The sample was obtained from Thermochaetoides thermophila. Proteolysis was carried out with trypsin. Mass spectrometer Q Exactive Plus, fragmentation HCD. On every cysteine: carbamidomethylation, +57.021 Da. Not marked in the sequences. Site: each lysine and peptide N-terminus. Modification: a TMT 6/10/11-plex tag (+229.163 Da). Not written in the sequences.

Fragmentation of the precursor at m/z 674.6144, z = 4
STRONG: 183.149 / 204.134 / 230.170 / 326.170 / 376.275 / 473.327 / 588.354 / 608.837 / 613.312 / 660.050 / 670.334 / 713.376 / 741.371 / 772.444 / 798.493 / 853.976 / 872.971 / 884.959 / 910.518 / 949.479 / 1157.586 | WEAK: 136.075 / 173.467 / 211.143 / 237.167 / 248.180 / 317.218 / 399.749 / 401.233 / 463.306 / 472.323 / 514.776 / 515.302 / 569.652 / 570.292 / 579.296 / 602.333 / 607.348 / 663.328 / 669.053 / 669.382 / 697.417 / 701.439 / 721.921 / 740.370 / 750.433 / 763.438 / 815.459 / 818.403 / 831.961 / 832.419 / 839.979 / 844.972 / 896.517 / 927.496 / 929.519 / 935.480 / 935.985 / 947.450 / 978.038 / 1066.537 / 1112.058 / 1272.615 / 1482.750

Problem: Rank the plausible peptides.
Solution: NGPDGAPLDTEKDEPLDPK (99%)

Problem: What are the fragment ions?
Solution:
183.15: int PL-CO
211.14: int PL
230.17: whole tag
237.17: y2^2
326.17: int PLD
376.28: y1
399.75: y5^2
401.23: b2
473.33: y2
588.35: y3
602.33: int EKD
613.31: b4
670.33: b5
701.44: y4
713.38: a6
741.37: b6
798.49: y5
815.46: y10^2
872.97: y11^2
884.96: b13^2
929.52: y12^2
949.48: b14^2
978.04: y13^2
1066.54: b9
1112.06: b17^2

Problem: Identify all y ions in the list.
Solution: y1, y2, y3, y4, y5, y10, y11, y12 and y13.